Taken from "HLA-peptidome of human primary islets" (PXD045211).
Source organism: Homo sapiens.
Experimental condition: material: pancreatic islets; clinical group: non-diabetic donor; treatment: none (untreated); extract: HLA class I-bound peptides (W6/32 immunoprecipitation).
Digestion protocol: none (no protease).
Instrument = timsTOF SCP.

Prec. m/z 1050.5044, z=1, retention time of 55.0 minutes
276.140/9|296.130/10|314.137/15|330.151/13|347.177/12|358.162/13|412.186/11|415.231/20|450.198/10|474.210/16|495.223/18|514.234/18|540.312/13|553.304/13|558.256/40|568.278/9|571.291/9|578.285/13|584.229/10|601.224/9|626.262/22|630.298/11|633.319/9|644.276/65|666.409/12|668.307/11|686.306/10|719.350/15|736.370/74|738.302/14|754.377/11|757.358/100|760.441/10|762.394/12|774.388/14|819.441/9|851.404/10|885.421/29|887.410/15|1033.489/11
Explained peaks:
y6: 736.370
y7: 851.404
b4: 412.186
b6: 644.276
b7: 757.358
b8: 885.421
y2-18: 276.140
y6-17: 719.350
b5-18: 495.223
b6-18: 626.262
internal-DPT-18: 296.130
internal-DPT: 314.137
internal-PTM: 330.151
internal-PTMLQ: 571.291
Best candidate: AQDPTMLQF
Probability correct: 0.99
Other candidates: n/a
Monoisotopic mass: 1049.4852 Da
Error: +11.4 ppm
Matched intensity: 53%
Backbone bonds with an ion: 6 of 8
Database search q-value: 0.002
Protein's organism: Homo sapiens
Measured neutral mass: 1049.497 Da